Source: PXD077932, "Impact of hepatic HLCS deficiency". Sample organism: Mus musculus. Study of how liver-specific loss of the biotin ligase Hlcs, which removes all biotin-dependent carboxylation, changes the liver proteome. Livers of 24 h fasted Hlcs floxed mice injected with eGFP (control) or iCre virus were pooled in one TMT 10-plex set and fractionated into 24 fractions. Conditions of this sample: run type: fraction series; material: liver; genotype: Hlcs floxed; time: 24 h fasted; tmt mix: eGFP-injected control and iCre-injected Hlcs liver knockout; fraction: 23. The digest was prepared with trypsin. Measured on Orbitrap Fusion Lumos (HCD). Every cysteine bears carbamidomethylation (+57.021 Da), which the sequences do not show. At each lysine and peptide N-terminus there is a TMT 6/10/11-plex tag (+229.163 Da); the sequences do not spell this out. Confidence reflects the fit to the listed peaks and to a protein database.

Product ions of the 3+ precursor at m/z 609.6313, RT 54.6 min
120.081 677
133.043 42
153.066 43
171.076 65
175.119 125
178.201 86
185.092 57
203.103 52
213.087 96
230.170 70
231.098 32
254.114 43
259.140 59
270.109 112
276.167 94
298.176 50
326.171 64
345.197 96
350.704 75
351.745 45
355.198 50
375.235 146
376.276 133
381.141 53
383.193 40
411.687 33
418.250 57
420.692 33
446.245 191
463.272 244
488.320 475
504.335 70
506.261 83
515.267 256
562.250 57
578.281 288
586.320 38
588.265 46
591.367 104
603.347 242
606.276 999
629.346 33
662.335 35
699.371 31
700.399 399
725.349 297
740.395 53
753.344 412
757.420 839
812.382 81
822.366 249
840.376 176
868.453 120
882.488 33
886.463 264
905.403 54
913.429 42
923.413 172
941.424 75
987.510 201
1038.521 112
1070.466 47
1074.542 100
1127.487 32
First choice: DTCFSTEGPN(deam)LVTR
Estimated confidence: very strong
Monoisotopic mass: 1825.8719 Da
Precursor error: +0.1 ppm
Bonds covered: 13 of 13
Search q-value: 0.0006
Neutral mass: 1825.872 Da
Order taken from the database: none
Annotated peaks: {"606.276": "b_3", "757.420": "y_7", "120.081": "immonium F", "488.320": "y_4", "753.344": "b_4", "700.399": "y_6", "725.349": "a_4", "578.281": "a_3", "886.463": "y_8", "822.366": "b_5-H2O", "603.347": "y_5", "987.510": "y_9", "446.245": "b_2", "840.376": "b_5", "923.413": "b_6-H2O", "375.235": "y_3", "175.119": "y_1", "868.453": "y_8-H2O", "270.109": "internal GPN(deam)", "1074.542": "y_10", "345.197": "b_1", "213.087": "internal PN(deam)", "276.167": "y_2", "812.382": "a_5", "350.704": "y_6(2+)", "941.424": "b_6", "230.170": "tag ion", "326.171": "internal PN(deam)L", "259.140": "y_2-NH3", "185.092": "internal PN(deam)-CO", "418.250": "a_2", "740.395": "y_7-NH3", "203.103": "internal TE-CO", "1070.466": "b_7", "588.265": "b_3-H2O", "133.043": "immonium C(cam)", "913.429": "a_6", "383.193": "internal GPN(deam)L", "586.320": "y_5-NH3", "1127.487": "b_8", "231.098": "internal TE"}